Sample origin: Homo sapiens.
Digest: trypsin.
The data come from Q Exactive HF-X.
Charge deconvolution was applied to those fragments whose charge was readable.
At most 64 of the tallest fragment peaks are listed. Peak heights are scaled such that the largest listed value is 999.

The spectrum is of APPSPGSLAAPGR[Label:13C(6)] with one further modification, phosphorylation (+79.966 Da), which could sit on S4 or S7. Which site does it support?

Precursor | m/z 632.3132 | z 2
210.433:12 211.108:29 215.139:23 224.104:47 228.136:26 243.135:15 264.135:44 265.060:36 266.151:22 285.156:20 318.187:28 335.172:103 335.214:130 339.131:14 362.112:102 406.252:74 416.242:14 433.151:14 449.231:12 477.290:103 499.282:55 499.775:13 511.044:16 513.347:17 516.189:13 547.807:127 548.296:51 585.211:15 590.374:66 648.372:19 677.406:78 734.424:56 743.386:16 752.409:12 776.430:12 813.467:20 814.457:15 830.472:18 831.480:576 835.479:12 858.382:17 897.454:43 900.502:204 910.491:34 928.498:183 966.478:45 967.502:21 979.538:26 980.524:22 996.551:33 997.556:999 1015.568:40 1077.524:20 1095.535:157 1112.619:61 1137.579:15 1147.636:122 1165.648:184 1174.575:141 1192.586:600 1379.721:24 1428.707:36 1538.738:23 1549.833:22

Site = S4; peptide = APPS[Phospho]PGSLAAPGR[Label:13C(6)]. The fragment evidence, y7 at 677.406, y8 at 734.424 and y9 at 831.480, agrees with S4 but not with S7.

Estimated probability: 99%
Fragment assignments: y11-H3PO4 997.56; y12 1192.59; y9 831.48; y10-H3PO4 900.50; b11-H3PO4 928.50; y11 1095.54; y12-H2O 1174.58; y3 335.21; y12-H3PO4++ 547.81; b4-H3PO4 335.17; y5 477.29; internal PPS[Phospho] 362.11; y7 677.41; y4 406.25; y6 590.37; y8 734.42; y11-H3PO4++ 499.28; internal PS[Phospho] 265.06; y3-NH3 318.19; b3 266.15; y11-H2O 1077.52; y9-H2O 813.47; b9 858.38; y9-NH3 814.46; b4 433.15; y9++ 416.24; internal PPS[Phospho]PG 516.19